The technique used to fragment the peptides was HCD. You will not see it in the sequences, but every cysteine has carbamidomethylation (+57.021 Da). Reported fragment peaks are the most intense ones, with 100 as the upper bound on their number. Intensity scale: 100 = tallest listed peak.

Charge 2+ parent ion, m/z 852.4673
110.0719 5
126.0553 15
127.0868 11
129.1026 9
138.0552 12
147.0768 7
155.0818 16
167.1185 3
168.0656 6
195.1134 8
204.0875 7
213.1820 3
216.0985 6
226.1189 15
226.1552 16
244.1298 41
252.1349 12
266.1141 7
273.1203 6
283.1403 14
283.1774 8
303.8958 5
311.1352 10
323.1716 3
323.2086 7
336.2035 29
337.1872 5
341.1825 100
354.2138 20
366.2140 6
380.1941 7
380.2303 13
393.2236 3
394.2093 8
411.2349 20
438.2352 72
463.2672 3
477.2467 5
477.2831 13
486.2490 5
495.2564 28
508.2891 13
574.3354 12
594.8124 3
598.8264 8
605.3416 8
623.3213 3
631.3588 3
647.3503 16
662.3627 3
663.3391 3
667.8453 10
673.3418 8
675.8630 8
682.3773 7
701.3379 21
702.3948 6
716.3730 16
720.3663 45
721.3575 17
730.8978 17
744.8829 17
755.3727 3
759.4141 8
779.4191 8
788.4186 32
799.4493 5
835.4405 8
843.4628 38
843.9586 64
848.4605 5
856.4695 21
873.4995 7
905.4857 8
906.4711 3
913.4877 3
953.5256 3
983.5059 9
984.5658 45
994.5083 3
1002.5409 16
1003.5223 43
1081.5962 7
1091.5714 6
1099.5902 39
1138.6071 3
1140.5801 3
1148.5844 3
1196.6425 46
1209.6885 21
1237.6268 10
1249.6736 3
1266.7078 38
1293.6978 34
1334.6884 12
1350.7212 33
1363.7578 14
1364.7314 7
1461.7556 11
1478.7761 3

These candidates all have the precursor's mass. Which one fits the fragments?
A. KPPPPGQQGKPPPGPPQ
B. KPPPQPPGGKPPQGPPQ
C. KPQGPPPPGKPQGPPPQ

Best fit: C
Compare the matched b and y ions: 18 for A, 19 for B and 31 for C.

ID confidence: confident
Fragment matches: 127.0868 [internal GP-CO] | 147.0768 [y1] | 155.0818 [internal GP] | 167.1185 [internal PP-CO] | 195.1134 [internal PP] | 226.1189 [y2-H2O] | 226.1552 [b2] | 244.1298 [y2] | 252.1349 [internal GPP] | 283.1403 [internal PQG] | 283.1774 [internal PGK] | 323.1716 [y3-H2O] | 336.2035 [b3-H2O] | 337.1872 [b3-NH3] | 341.1825 [y3] | 354.2138 [b3] | 380.1941 [internal PQGP] | 380.2303 [internal PPGK] | 393.2236 [b4-H2O] | 394.2093 [b4-NH3] | 411.2349 [b4] | 438.2352 [y4] | 477.2467 [internal PQGPP] | 477.2831 [internal PPPGK] | 495.2564 [y5] | 508.2891 [b5] | 574.3354 [internal PPPPGK] | 598.8264 [y12²⁺] | 605.3416 [b6] | 623.3213 [y6] | 647.3503 [y13²⁺] | 675.8630 [y14²⁺] | 682.3773 [b14²⁺] | 702.3948 [b7] | 720.3663 [y7] | 788.4186 [y16²⁺] | 799.4493 [b8] | 843.4628 [precursor-H2O²⁺] | 843.9586 [precursor-NH3²⁺] | 848.4605 [y8] | 856.4695 [b9] | 905.4857 [y9] | 984.5658 [b10] | 1002.5409 [y10] | 1099.5902 [y11] | 1196.6425 [y12] | 1249.6736 [b13-NH3] | 1266.7078 [b13] | 1293.6978 [y13] | 1350.7212 [y14] | 1363.7578 [b14] | 1461.7556 [y15-NH3] | 1478.7761 [y15]